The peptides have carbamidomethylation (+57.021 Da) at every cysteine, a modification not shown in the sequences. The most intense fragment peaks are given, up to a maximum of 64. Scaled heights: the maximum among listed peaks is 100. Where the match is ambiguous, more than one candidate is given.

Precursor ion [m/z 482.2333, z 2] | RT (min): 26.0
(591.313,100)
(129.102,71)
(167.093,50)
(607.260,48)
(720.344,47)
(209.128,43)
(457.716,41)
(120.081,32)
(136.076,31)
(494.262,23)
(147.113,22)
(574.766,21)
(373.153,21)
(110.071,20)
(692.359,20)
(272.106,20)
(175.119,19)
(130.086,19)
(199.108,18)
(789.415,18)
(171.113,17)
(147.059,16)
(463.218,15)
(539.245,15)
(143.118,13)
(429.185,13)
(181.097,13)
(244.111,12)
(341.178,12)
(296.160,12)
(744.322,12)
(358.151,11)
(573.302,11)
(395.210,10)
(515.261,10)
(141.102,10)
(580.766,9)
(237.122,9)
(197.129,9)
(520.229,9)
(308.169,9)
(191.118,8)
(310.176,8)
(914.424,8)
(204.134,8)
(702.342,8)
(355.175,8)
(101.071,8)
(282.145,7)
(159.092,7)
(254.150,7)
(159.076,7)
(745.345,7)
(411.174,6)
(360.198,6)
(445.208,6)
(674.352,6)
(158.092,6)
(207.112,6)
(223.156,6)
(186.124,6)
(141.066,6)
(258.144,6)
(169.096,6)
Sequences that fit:
- [+43.0058]-MPTPPSYK, 80%
Precursor neutral mass: 962.452 Da
Labelled peaks:
| m/z | ion |
|---|---|
| 129.10 | y1-H2O |
| 130.09 | y1-NH3 |
| 136.08 | immonium Y |
| 147.06 | a1 |
| 147.11 | y1 |
| 244.11 | a2 |
| 272.11 | b2 |
| 282.15 | int. PPS |
| 296.16 | y5 2+ |
| 310.18 | y2 |
| 373.15 | b3 |
| 395.21 | y7 2+ |
| 445.21 | int. PPSY |
| 494.26 | y4 |
| 573.30 | y5-H2O |
| 591.31 | y5 |
| 674.35 | y6-H2O |
| 692.36 | y6 |
| 789.42 | y7 |

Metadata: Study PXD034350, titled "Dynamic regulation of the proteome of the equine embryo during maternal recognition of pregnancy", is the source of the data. Taxonomy: Equus caballus. Embryo samples concentrated on 10K Amicon filters, short SDS-PAGE, in-gel reduction, alkylation, LysC and trypsin digestion; nano-LC on a 50 cm C18 EasySpray column coupled to a Q Exactive HF-X, data-dependent acquisition, MaxQuant analysis. Sample conditions: material: embryo (conceptus). The protease used was trypsin. Dissociation method: HCD.